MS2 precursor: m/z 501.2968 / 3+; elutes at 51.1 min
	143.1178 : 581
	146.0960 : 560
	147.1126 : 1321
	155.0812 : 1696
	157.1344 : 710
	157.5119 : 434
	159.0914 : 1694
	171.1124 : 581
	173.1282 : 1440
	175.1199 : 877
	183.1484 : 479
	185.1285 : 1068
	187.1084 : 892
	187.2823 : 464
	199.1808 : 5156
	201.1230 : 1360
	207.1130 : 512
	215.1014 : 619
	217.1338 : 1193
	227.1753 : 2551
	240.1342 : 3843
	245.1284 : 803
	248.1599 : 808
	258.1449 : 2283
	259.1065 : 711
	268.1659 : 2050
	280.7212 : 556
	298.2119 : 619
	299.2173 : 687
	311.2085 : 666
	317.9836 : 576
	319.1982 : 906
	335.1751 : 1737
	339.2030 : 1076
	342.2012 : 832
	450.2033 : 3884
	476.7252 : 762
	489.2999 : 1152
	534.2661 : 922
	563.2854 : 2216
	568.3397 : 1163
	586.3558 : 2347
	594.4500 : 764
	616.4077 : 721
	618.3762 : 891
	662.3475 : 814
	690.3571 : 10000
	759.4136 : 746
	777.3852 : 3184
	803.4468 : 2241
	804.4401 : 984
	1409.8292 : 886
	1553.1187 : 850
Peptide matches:
1) GVYRVDILPGLATK, probability 99%
Elemental formula: C69H116N18O19
Precursor mass error: +1.4 ppm
Share of listed intensity explained: 32%
Bonds covered: 7 of 13
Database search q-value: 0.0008
Measured neutral mass: 1500.869 Da
Order taken from the database: G1-D6, G10-L11
Ions assigned:
	143.1178 : 581 <none>
	146.0960 : 560 <none>
	147.1126 : 1321 <y1+>
	155.0812 : 1696 <none>
	157.1344 : 710 <none>
	157.5119 : 434 <none>
	159.0914 : 1694 <none>
	171.1124 : 581 <none>
	173.1282 : 1440 <none>
	175.1199 : 877 <none>
	183.1484 : 479 <none>
	185.1285 : 1068 <none>
	187.1084 : 892 <none>
	187.2823 : 464 <none>
	199.1808 : 5156 <none>
	201.1230 : 1360 <none>
	207.1130 : 512 <none>
	215.1014 : 619 <none>
	217.1338 : 1193 <none>
	227.1753 : 2551 <none>
	240.1342 : 3843 <none>
	245.1284 : 803 <none>
	248.1599 : 808 <y2+>
	258.1449 : 2283 <none>
	259.1065 : 711 <none>
	268.1659 : 2050 <int(LPG)>
	280.7212 : 556 <none>
	298.2119 : 619 <none>
	299.2173 : 687 <none>
	311.2085 : 666 <none>
	317.9836 : 576 <none>
	319.1982 : 906 <y3+>
	335.1751 : 1737 <none>
	339.2030 : 1076 <int(PGLA)>
	342.2012 : 832 <int(DIL)>
	450.2033 : 3884 <none>
	476.7252 : 762 <none>
	489.2999 : 1152 <y5+>
	534.2661 : 922 <int(YRVD)>
	563.2854 : 2216 <none>
	568.3397 : 1163 <y6-H2O+>
	586.3558 : 2347 <y6+>
	594.4500 : 764 <none>
	616.4077 : 721 <none>
	618.3762 : 891 <none>
	662.3475 : 814 <none>
	690.3571 : 10000 <b6+>
	759.4136 : 746 <none>
	777.3852 : 3184 <none>
	803.4468 : 2241 <b7+>
	804.4401 : 984 <none>
	1409.8292 : 886 <none>
	1553.1187 : 850 <none>

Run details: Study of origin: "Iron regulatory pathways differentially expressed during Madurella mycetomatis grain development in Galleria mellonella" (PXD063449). Sample organism: Madurella mycetomatis. Sample details: strain: MM55; material: mycelia; treatment: iron limitation; time: 7 days; medium: iron-deplete yeast nitrogen base with glucose and glutamine, pH 6.5; extract: SDS lysate, FASP tryptic digest. Protease used: trypsin. Setup: Q Exactive, HCD.